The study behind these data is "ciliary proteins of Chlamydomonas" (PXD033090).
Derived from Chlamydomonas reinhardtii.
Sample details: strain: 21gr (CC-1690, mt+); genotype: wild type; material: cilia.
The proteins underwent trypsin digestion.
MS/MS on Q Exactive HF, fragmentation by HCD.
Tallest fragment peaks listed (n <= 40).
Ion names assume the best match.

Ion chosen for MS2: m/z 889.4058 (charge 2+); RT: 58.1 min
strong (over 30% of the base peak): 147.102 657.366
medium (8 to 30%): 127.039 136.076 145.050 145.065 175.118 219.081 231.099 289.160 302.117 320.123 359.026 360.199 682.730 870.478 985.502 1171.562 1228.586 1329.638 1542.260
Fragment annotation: y1 (175.118), y3 (289.160), y4 (360.199), y7 (657.366), y10 (870.478), y11 (985.502), y13 (1171.562), y14 (1228.586), y15 (1329.638), b2 (219.081), b3 (320.123), b3-18 (302.117), TE internal (231.099)
ID: SMTETGGEDGGVPSIAGGR
Match confidence: 0.99
Modifications: none
Backbone bonds with an ion: 11 of 18
Residues whose order the peaks leave open: S1-M2, G7-E8, G10-V12, P13-I15